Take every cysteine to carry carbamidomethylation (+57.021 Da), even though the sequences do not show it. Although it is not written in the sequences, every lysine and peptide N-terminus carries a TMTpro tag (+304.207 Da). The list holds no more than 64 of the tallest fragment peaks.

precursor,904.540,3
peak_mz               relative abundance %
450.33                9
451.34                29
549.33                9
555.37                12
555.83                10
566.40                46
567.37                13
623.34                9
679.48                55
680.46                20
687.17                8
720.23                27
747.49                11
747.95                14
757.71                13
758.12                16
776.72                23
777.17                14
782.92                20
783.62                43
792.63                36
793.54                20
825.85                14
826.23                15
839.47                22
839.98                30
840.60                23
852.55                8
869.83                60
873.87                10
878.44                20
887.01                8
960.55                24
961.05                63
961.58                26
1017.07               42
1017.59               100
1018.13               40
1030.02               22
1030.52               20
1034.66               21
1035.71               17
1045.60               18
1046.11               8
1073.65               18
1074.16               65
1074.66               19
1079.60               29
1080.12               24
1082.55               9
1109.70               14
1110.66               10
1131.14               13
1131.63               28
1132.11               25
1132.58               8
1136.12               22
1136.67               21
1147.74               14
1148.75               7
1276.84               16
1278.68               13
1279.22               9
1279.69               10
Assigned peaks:
451.34 y1
566.40 y2
679.48 y3
792.63 y4
1034.66 y6
1147.74 y7
1109.70 b7
555.37 b7++
747.49 b10++
782.92 b11++
839.98 b12++
961.05 b14++
1017.59 b15++
1073.65 b16++
1131.14 b17++
549.33 y2-NH3
567.37 y2 iso1
680.46 y3 iso1
793.54 y4 iso1
1035.71 y6 iso1
1110.66 b7 iso1
1148.75 y7 iso1
Interpretation: RVLHALDQQQAIELLLDK, 90%
Molecular formula: C109[13C]14H209N29[15N]4O34; Explained intensity: 40%; Cleavages seen: 8 of 17; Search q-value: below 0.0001; Source protein: Transcription termination factor Rho (rho, A0A291QGB5); Neutral mass: 2710.598 Da; Order taken from the database: R1-D7, E13-L14

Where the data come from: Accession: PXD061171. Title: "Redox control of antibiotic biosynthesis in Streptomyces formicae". Biological source: Streptomyces formicae. Conditions of this sample: material: whole-cell biomass; medium: SFM agar; time: 5 days growth. The digest was prepared with trypsin. Note that the data were acquired on Orbitrap Eclipse with CID fragmentation. Fragment masses are of low resolution, good to about 0.5 m/z.